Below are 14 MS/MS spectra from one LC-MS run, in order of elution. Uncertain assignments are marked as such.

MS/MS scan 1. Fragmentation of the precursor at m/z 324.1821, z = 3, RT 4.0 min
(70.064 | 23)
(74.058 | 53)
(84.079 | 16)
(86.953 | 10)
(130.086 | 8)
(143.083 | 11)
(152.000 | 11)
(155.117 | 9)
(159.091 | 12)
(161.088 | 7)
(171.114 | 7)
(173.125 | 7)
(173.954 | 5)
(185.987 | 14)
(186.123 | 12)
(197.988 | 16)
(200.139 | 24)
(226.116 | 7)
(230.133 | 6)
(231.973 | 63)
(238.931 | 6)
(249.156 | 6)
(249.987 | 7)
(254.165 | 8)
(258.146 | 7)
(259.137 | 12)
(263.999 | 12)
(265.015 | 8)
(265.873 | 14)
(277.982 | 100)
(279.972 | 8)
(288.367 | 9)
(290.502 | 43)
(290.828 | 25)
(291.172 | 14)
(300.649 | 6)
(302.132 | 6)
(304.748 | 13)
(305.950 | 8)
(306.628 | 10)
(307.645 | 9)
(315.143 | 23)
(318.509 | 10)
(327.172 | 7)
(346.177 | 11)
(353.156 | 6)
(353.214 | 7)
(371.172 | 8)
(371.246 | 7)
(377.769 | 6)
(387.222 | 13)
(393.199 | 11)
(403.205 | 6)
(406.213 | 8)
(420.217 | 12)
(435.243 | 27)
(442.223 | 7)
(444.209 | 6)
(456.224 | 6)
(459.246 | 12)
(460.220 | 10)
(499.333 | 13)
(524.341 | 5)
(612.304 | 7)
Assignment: none found

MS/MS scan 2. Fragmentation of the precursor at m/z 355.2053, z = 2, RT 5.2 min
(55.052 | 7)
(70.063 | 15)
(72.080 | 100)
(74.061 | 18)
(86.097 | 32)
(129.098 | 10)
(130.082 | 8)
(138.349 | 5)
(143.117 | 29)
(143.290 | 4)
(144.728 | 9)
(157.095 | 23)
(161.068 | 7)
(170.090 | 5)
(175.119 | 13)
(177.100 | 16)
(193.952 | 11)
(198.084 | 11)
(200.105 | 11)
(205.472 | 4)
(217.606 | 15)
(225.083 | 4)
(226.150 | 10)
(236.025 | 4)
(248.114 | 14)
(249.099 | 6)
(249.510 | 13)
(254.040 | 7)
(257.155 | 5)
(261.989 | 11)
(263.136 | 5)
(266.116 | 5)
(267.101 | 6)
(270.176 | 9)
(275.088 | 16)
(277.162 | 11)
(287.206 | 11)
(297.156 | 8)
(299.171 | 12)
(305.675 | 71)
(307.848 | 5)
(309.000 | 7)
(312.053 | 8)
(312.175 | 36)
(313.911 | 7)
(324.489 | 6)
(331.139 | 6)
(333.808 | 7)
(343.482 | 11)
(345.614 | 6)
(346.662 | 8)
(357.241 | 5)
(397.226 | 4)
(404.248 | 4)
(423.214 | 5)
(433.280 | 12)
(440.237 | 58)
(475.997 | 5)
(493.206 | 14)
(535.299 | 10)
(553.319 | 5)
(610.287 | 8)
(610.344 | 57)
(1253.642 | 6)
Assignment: unidentified

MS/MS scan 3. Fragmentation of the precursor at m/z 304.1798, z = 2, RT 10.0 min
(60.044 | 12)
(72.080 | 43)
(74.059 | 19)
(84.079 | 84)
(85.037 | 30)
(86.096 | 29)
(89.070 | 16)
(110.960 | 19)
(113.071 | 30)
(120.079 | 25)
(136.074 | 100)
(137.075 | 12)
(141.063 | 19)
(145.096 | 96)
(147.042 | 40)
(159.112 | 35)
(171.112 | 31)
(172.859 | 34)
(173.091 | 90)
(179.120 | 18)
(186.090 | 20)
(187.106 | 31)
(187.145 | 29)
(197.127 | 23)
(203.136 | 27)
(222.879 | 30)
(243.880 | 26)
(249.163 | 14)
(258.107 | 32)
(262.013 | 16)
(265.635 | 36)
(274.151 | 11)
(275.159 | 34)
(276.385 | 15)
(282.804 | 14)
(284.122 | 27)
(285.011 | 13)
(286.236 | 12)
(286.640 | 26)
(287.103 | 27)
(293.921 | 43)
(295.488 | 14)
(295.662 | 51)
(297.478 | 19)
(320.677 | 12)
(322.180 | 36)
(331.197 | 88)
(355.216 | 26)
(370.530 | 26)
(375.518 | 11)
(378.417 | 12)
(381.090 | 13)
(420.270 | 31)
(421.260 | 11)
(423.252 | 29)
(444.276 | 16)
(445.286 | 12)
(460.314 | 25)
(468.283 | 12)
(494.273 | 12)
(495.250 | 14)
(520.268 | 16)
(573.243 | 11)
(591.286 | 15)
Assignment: unknown

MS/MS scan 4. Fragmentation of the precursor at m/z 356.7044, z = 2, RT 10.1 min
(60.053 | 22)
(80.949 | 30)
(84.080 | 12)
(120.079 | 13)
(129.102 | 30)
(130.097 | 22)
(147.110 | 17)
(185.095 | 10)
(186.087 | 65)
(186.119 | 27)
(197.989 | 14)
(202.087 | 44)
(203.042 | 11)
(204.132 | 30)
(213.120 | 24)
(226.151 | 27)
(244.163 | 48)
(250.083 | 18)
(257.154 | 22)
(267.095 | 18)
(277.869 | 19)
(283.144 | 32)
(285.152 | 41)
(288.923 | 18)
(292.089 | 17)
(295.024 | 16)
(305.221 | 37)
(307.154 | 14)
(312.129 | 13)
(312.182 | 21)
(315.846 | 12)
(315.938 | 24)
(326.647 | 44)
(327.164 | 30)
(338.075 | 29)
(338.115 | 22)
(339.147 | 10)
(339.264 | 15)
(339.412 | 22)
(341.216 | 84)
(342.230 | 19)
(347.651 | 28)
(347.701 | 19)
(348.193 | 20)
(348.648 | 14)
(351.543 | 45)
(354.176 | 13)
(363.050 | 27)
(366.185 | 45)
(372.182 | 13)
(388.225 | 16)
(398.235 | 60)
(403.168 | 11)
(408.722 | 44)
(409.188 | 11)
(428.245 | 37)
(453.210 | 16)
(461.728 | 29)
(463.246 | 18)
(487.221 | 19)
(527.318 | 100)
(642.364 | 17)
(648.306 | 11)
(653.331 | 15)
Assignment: unidentified

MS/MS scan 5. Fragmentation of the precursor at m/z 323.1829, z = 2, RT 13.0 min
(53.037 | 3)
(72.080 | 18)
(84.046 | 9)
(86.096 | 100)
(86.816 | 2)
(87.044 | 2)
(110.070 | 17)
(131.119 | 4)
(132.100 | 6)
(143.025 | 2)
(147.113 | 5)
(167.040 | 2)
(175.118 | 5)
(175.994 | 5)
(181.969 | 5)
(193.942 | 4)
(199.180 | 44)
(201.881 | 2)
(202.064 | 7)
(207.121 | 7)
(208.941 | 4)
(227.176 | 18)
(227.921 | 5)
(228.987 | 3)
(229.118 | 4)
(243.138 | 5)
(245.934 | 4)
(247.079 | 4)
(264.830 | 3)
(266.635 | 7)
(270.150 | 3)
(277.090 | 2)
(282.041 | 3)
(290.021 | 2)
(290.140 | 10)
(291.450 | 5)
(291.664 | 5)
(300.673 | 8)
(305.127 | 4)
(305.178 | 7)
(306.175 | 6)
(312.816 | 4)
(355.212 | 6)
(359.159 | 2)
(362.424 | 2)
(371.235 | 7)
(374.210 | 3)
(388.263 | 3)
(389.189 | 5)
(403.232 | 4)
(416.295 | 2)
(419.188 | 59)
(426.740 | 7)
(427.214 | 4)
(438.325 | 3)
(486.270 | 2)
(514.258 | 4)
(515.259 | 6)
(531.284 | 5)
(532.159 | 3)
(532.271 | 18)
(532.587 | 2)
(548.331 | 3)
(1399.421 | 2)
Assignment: none found

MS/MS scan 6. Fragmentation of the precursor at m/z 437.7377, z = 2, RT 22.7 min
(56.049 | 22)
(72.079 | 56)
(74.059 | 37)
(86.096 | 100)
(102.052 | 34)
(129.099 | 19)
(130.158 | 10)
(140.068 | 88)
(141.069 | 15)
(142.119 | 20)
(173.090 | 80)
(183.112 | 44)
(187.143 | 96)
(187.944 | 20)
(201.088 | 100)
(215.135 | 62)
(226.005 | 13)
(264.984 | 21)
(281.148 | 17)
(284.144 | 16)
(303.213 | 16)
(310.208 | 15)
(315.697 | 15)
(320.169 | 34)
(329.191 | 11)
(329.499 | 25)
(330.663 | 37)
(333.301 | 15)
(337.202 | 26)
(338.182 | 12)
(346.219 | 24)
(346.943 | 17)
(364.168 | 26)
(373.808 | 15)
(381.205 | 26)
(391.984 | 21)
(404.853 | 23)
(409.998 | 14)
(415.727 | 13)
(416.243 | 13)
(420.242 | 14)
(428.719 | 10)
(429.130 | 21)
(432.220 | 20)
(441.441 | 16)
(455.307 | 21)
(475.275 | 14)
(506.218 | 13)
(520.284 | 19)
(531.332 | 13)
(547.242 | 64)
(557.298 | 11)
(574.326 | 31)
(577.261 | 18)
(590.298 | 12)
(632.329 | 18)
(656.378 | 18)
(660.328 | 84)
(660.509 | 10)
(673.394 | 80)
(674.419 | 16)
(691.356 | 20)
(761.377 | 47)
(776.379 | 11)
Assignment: LTLDEQR
Est. probability: 0.55
Also possible: nothing close
Fragment assignments:
74.059: T immonium
86.096: L/I immonium
187.143: a2
215.135: b2
310.208: b3-H2O
330.663: y5^2
428.719: precursor-H2O^2
432.220: y3
547.242: y4
660.328: y5
761.377: y6

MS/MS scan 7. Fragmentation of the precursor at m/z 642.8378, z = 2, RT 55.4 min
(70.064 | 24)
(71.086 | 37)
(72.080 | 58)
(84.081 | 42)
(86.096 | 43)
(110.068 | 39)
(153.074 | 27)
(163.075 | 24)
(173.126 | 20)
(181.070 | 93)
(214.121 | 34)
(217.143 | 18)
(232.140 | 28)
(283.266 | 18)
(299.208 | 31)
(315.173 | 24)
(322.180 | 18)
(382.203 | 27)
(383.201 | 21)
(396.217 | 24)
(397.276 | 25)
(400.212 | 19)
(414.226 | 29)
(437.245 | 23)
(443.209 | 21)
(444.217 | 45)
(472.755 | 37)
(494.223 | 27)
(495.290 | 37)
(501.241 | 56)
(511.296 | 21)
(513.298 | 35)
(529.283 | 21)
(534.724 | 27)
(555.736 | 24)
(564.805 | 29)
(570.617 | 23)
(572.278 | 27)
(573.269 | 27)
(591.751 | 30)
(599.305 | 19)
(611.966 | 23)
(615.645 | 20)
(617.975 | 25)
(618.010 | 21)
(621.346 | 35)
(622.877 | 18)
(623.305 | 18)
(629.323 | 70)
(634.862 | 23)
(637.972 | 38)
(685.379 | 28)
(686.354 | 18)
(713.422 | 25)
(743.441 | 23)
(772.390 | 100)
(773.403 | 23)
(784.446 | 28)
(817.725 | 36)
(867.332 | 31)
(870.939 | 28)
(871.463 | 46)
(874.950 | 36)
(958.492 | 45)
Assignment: no reliable match

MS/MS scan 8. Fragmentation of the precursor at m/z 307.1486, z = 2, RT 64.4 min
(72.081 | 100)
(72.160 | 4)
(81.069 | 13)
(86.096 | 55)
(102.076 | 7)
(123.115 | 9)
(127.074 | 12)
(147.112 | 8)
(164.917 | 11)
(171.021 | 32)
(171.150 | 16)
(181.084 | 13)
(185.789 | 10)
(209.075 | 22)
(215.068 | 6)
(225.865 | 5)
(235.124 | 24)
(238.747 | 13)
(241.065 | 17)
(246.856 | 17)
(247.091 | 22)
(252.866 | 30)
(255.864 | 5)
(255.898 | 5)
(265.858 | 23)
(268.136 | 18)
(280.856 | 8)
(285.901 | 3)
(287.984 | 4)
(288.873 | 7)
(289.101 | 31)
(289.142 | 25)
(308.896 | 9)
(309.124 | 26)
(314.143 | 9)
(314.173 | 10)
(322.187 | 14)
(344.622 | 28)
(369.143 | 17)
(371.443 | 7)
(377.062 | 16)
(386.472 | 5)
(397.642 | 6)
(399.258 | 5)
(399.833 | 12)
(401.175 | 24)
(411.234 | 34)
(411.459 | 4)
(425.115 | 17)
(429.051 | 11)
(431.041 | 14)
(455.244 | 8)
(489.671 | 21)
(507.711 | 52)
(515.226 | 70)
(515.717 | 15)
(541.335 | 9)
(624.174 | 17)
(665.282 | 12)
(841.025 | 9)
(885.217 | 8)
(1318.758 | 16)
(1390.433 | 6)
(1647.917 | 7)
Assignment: no peptide assigned

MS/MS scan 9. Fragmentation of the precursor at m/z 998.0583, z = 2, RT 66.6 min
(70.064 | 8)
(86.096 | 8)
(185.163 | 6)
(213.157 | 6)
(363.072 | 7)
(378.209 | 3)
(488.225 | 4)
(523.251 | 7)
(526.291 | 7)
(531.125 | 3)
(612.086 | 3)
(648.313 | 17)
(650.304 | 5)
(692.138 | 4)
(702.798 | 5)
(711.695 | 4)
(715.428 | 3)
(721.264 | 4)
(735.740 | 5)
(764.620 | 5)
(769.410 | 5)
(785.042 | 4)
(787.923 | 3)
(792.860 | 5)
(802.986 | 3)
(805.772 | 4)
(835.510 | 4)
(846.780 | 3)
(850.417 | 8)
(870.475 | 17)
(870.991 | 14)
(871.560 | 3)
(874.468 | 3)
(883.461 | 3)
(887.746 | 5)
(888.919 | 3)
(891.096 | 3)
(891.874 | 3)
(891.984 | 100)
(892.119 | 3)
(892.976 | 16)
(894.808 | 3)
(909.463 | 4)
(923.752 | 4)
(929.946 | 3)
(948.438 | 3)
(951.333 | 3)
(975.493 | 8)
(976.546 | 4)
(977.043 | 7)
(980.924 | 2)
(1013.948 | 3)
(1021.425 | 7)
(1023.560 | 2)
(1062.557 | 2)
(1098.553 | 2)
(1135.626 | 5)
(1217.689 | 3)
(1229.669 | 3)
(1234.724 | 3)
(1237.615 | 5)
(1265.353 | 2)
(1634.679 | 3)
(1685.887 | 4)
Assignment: no peptide assigned

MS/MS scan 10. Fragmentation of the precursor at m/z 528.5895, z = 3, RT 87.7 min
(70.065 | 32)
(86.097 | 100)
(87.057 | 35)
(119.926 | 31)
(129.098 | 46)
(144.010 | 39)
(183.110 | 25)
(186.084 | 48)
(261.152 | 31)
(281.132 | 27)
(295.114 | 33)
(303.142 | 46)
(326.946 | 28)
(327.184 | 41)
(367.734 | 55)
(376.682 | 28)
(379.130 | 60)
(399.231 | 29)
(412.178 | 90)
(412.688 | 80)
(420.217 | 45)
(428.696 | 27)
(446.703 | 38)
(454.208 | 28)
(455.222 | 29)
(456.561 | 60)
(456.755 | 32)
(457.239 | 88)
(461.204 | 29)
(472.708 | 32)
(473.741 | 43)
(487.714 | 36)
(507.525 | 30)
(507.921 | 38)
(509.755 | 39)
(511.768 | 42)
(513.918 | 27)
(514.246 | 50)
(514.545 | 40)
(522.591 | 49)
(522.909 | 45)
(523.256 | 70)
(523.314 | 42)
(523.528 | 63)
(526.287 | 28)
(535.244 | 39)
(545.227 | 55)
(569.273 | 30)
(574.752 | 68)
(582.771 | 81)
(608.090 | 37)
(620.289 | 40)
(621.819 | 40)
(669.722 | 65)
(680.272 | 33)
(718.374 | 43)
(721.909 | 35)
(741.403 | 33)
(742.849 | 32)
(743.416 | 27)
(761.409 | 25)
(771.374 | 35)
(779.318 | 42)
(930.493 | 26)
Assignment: no confident match

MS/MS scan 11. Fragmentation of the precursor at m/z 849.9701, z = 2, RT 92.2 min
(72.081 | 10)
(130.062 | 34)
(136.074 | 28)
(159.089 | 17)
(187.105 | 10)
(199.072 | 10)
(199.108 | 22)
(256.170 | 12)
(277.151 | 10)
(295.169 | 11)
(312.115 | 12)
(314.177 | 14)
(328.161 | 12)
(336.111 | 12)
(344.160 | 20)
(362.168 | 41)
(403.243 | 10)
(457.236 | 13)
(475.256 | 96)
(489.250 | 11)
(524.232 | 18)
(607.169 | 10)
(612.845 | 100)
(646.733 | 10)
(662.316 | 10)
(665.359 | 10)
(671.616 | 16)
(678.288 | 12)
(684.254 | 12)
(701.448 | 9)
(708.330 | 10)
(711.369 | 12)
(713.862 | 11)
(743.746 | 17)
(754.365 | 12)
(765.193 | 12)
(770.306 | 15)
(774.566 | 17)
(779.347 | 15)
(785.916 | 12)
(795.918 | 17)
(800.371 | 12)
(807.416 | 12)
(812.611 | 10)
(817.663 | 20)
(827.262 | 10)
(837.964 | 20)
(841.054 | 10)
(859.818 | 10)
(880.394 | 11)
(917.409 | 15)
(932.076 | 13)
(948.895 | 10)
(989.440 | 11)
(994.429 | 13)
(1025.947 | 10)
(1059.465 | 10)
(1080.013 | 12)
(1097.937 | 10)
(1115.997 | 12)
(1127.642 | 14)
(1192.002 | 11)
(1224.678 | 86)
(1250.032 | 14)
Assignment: not identified

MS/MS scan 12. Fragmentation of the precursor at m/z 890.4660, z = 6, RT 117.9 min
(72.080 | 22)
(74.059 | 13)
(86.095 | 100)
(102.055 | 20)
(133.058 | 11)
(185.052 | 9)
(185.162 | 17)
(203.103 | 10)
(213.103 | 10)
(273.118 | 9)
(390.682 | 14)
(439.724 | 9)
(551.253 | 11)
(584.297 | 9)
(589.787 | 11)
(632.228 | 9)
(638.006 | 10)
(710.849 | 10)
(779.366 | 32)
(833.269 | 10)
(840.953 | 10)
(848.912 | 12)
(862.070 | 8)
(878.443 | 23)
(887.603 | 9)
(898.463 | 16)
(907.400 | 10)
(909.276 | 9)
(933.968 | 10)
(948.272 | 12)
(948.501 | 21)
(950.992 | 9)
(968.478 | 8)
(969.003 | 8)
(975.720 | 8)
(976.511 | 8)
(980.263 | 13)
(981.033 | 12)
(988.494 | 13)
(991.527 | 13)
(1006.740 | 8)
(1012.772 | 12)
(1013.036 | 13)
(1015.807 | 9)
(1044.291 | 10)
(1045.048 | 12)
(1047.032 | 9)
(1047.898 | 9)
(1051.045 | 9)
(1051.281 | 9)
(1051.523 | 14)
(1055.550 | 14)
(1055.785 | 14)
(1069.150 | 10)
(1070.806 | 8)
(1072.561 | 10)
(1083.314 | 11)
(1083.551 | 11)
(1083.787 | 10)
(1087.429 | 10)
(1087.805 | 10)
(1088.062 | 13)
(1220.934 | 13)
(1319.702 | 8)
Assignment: unassigned

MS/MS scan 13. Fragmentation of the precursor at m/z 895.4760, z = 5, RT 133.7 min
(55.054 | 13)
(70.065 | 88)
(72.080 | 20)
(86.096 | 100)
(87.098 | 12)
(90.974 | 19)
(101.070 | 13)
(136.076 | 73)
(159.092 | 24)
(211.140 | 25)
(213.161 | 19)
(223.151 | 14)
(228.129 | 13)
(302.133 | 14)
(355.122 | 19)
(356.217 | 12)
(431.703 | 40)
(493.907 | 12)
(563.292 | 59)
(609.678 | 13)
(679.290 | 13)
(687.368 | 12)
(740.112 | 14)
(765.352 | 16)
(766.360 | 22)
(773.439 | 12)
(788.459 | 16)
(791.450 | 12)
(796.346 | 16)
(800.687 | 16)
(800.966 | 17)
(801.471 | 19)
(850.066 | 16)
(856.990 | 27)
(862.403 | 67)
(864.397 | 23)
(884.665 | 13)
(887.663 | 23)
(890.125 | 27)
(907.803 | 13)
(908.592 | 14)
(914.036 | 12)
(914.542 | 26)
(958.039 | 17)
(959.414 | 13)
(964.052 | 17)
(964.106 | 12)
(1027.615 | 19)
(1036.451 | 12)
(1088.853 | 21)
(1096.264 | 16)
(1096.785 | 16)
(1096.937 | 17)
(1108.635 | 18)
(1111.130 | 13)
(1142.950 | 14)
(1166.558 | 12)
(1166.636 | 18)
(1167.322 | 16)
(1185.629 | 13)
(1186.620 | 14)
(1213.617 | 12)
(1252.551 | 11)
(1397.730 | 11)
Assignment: unassigned

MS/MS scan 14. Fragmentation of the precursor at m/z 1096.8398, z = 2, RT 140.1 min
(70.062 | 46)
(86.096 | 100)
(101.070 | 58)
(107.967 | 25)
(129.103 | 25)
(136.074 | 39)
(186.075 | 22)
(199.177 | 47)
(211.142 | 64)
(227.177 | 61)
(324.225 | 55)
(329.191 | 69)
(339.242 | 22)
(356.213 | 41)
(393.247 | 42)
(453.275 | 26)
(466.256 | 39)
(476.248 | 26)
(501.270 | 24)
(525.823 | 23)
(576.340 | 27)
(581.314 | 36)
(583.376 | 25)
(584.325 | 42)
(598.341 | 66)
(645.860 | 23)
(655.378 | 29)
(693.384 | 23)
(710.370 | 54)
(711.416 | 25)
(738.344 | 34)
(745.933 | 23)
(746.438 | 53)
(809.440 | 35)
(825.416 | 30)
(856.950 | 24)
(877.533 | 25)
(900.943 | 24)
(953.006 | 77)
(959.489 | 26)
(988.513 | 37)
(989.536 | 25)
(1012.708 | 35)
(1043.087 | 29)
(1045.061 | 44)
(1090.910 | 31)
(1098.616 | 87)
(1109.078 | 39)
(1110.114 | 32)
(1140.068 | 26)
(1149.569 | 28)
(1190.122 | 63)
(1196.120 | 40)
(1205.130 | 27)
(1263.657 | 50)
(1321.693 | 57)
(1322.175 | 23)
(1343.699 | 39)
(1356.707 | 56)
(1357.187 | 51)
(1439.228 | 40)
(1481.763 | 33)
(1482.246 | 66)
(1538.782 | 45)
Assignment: not identified
Seems to contain ions of: LLEPIKEQFPIISYADFYQLAGVVAVEVTGGPEVPFHPGR (4+), giving b2 227.177, y3 329.191, y4 466.256, y6 710.370, y7 809.440, b9 1098.616

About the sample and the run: Species sampled: Morus alba. Experimental condition: material: suspension culture cells; extract: total protein, phenol extraction, tryptic digest. Proteins were subjected to digestion with trypsin. The fragmentation method was CID, and the measurements were made on 6550 iFunnel Q-TOF LC/MS.